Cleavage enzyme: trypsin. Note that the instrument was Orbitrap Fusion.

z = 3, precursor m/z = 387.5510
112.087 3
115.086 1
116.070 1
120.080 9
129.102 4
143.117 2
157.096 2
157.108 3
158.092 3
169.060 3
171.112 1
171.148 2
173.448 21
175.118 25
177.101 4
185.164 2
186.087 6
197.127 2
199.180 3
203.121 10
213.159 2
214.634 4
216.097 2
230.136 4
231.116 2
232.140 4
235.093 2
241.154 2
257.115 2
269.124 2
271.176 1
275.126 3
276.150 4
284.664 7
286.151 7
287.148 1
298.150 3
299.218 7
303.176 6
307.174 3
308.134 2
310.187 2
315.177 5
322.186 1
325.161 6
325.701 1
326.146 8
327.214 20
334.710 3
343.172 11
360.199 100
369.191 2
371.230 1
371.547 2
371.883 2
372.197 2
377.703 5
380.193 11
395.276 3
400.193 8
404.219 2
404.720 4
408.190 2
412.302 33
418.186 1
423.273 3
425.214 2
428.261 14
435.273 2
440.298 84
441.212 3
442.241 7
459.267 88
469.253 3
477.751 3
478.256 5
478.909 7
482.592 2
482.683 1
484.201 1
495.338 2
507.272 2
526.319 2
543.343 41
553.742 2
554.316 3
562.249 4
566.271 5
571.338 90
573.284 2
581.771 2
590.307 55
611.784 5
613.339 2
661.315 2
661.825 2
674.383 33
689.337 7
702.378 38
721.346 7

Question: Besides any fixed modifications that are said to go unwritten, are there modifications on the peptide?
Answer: No, nothing to report.

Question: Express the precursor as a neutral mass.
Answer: 1159.631 Da = 3 × (m/z − 1.00728).

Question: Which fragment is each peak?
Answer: 112.087 is immonium R-17, 129.102 is internal-VG-28, 143.117 is internal-GL-28, 157.096 is internal-VG, 157.108 is y1-18, 158.092 is y1-17, 171.112 is internal-GL, 175.118 is y1, 186.087 is internal-GQ, 203.121 is internal-MV-28, 230.136 is y4(2+), 231.116 is internal-MV, 286.151 is y2-17, 299.218 is a3, 303.176 is y2, 310.187 is b3-17, 327.214 is b3, 343.172 is y3-17, 360.199 is y3, 412.302 is a4, 423.273 is b4-17, 440.298 is b4, 442.241 is y4-17, 459.267 is y4, 543.343 is a5, 554.316 is b5-17, 571.338 is b5, 573.284 is y5-17, 590.307 is y5, 674.383 is a6, 702.378 is b6, 721.346 is y6

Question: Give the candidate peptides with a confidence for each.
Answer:
* RGLLMMVGQR: 0.99

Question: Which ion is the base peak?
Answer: The peak at m/z 360.199 is assigned to y3, which represents the last 3 residues (GQR), charge 1+.

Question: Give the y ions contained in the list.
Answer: y1, y2, y3, y4, y5 and y6.